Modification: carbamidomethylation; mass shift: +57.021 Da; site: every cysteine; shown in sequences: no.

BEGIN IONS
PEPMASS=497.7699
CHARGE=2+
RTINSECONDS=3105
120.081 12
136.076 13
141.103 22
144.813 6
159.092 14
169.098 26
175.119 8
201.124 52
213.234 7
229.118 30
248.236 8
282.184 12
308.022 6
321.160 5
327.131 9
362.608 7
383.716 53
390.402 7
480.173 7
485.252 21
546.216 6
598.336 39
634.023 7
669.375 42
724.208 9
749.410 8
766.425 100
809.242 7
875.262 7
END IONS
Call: VEPALFYR, firm
Modified residues: none
Elemental formula: C48H71N11O12
Mass error: -3.1 ppm
Intensity explained: 79%
Cleavages seen: 5 of 7
Species: Aspergillus oryzae
Order not fixed by the main ion series: V1-E2, F6-Y7
Ions assigned: 175.12 is y1, 485.25 is y3, 598.34 is y4, 669.38 is y5, 766.43 is y6, 383.72 is y6^2+, 229.12 is b2, 321.16 is y2-NH3, 201.12 is a2, 141.10 is int PA-CO, 169.10 is int PA, 282.18 is int PAL, 120.08 is imm F, 136.08 is imm Y

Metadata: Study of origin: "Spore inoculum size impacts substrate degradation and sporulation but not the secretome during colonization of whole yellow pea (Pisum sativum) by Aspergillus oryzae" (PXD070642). Organisms in this study: Lathyrus oleraceus and Aspergillus oryzae RIB40. Sample details: material: aqueous extract of colonized pea; time: 7 days; medium: whole yellow pea (solid-state fermentation). Proteins were cut into peptides with trypsin. The peptides were measured on Orbitrap Exploris 480.